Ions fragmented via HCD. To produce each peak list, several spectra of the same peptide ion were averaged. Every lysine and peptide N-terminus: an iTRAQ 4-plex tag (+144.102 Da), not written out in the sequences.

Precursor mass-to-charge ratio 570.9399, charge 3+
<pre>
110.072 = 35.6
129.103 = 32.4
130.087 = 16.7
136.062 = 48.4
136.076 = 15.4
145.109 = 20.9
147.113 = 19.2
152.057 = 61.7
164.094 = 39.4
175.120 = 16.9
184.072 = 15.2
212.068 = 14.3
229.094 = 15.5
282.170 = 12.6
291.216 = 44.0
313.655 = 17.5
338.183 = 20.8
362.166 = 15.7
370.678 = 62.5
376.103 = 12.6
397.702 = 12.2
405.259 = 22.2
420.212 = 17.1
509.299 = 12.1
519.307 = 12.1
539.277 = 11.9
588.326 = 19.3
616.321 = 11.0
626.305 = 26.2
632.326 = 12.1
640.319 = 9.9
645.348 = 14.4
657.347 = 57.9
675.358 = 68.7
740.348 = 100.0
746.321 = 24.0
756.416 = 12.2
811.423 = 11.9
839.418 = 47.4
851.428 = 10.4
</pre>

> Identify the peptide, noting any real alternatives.
HTNENVVSS[Phospho]NNK (confidence 95%); alternatively HTNENVVS[Phospho]SNNK (confidence 5%)

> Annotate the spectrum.
y(1)+: 291.216
y(2)+: 405.259
y(3)+: 519.307
b(1)+: 282.170
b(4)+: 626.305
b(4)++: 313.655
b(5)+: 740.348
b(5)++: 370.678
b(6)+: 839.418
b(6)++: 420.212
y(4)-H3PO4+: 588.326
y(5)-H3PO4+: 675.358
y(5)-H3PO4++: 338.183
b(5)-NH3++: 362.166
a(6)+: 811.423
internal NN: 229.094
imm(H): 110.072
cleaved tag: 145.109

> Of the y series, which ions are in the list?
y1, y2 and y3.

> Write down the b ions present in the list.
b1, b4, b5 and b6.